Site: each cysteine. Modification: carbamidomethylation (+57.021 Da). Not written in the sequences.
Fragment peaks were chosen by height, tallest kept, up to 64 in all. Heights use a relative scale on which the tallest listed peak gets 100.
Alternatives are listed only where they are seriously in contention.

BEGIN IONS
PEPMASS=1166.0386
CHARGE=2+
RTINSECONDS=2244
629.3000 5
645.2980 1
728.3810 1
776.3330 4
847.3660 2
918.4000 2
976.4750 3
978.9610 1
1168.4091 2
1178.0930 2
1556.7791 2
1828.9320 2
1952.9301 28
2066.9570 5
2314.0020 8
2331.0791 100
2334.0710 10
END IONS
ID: TYDPPAMAANGTANDIVYQYR
Conf.: strong, 90%
Modified residues: none; Error: -0.5 ppm; Backbone bonds with an ion: 8 of 20; Organism: Flavobacterium johnsoniae; Precursor neutral mass: 2330.063 Da; Stretches of unproven order: T1-Y2, P4-A6, N10-I16, Y18-R21
Interpreted peaks:
y4 629.3000
b6 645.2980
y5 728.3810
b7 776.3330
b8 847.3660
b9 918.4000
y18++ 976.4750
y19 2066.9570
p 2331.0791

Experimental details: Derived from Flavobacterium johnsoniae. Peptides were produced with trypsin as the protease. The mass spectrometer was timsTOF Pro.